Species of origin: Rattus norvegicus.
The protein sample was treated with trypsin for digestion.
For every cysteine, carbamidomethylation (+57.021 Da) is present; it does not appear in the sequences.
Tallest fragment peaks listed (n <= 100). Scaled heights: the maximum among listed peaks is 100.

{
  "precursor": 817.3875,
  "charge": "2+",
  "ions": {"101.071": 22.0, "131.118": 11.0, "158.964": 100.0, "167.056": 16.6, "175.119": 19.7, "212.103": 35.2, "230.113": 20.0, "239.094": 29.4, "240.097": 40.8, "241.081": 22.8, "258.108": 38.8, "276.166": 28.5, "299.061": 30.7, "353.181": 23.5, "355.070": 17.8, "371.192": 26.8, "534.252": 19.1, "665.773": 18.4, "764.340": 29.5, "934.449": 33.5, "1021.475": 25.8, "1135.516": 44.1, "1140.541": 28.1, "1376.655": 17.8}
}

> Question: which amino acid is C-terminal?
Arginine (R)

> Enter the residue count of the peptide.
14 amino acid residues.

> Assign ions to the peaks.
175.119 is y1 +R, 276.166 is y2 +T, 534.252 is y4 +EE, 764.340 is y6 +TE, 934.449 is y8 +GL, 1021.475 is y9 +S, 1135.516 is y10 +N, 1376.655 is y12 +LQ, 258.108 is b2 +QE, 371.192 is b3 +L, 240.097 is b2-H2O, 241.081 is b2-NH3, 353.181 is b3-H2O, 101.071 is a1, 230.113 is a2

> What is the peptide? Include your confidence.
QELQNSGLTEEETR 0.99